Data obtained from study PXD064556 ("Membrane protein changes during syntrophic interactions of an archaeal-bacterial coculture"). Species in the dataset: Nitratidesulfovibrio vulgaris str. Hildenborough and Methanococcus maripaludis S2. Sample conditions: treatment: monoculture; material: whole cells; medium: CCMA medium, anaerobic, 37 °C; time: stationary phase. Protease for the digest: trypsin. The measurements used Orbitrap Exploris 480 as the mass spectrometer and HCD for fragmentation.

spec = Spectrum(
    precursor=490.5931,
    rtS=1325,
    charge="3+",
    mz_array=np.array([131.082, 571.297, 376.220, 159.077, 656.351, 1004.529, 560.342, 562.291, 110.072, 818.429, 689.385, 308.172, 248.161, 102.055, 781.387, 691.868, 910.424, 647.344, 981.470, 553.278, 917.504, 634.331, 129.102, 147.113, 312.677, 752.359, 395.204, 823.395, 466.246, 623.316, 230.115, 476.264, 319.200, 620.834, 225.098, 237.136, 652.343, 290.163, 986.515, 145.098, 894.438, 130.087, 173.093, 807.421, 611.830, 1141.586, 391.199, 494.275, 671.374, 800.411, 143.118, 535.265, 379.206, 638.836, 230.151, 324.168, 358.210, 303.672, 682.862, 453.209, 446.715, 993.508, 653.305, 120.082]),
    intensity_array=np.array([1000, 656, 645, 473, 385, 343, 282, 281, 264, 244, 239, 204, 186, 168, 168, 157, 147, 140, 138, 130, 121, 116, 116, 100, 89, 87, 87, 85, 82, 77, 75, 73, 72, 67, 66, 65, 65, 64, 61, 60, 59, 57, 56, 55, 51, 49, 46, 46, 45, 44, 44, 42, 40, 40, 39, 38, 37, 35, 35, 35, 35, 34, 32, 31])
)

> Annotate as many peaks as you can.
- 147.11: y1
- 248.16: y2
- 319.20: y3
- 376.22: y4
- 560.34: y6
- 689.39: y7
- 818.43: y8
- 917.50: y9
- 1004.53: y10
- 1141.59: y11
- 571.30: y11(2+)
- 620.83: y12(2+)
- 656.35: y13(2+)
- 691.87: y14(2+)
- 159.08: b2
- 230.12: b3
- 466.25: b5
- 553.28: b6
- 652.34: b7
- 781.39: b8
- 391.20: b8(2+)
- 910.42: b9
- 981.47: b10
- 129.10: y1-H2O
- 130.09: y1-NH3
- 230.15: y2-H2O
- 358.21: y4-H2O
- 671.37: y7-H2O
- 800.41: y8-H2O
- 986.52: y10-H2O
- 562.29: y11-H2O(2+)
- 611.83: y12-H2O(2+)
- 647.34: y13-H2O(2+)
- 682.86: y14-H2O(2+)
- 535.27: b6-H2O
- 634.33: b7-H2O
- 446.72: b9-H2O(2+)
- 131.08: a2
- 145.10: int(AT-CO)
- 173.09: int(AT)
- 225.10: int(HS)
- 237.14: int(VH)
- 308.17: int(AVH)
- 324.17: int(VHS)
- 395.20: int(AVHS)
- 453.21: int(HSVE)
- 102.06: immonium E
- 110.07: immonium H

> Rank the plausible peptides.
- SAAVHSVEEAIGATK, 99%

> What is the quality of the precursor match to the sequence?
Error +3.6 ppm vs. calculated m/z 490.5913.

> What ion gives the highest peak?
m/z 131.082: a2, the first 2 residues (SA), charge 1+, minus CO.

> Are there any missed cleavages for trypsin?
No.